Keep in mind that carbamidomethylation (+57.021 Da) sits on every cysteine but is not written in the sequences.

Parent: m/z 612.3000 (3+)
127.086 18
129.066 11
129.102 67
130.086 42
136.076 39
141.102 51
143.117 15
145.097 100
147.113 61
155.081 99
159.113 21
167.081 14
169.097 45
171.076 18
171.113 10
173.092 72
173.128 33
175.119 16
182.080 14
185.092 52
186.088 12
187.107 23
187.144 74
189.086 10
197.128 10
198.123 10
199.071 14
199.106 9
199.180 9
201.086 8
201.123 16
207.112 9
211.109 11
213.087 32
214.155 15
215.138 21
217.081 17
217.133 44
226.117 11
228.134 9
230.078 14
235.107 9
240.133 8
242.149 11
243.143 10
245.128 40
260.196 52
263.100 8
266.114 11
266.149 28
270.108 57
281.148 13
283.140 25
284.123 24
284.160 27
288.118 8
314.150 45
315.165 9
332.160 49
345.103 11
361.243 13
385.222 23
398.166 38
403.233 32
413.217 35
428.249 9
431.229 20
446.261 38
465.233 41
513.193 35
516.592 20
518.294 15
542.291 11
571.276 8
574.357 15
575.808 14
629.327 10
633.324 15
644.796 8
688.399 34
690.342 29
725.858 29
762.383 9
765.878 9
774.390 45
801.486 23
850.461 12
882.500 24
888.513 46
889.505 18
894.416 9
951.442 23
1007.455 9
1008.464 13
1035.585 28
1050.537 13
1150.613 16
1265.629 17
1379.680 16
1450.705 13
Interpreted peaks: y1-H2O at 129.10; y1-NH3 at 130.09; a2 at 145.10; y1 at 147.11; b2-H2O at 155.08; b2 at 173.09; y2 at 260.20; b3-H2O at 270.11; int. PAN at 283.14; int. DPA at 284.12; b3 at 288.12; int. SLN at 315.17; int. NDD at 345.10; int. DPAN at 398.17; y4-H2O at 428.25; y4 at 446.26; int. PANDD at 513.19; y14^3+ at 516.59; y9^2+ at 518.29; y5 at 574.36; y10^2+ at 575.81; y11^2+ at 633.32; y6 at 688.40; y12^2+ at 690.34; y13^2+ at 725.86; y14-NH3^2+ at 765.88; y14^2+ at 774.39; y7 at 801.49; y8 at 888.51; y9 at 1035.59; y10 at 1150.61; y11 at 1265.63; y12 at 1379.68; y13 at 1450.71
Proposed peptide: ATDPANDDFSLNKGELK (confident)
Modifications: none; Formula: C78H123N21O30; Calculated mass: 1833.8745 Da

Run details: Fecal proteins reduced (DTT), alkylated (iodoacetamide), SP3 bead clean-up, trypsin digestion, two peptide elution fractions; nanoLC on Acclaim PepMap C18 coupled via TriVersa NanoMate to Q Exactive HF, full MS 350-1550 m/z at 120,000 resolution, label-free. The sample: organism: human gut metagenome; material: feces. Proteolytic enzyme: trypsin. The instrument used was Q Exactive HF.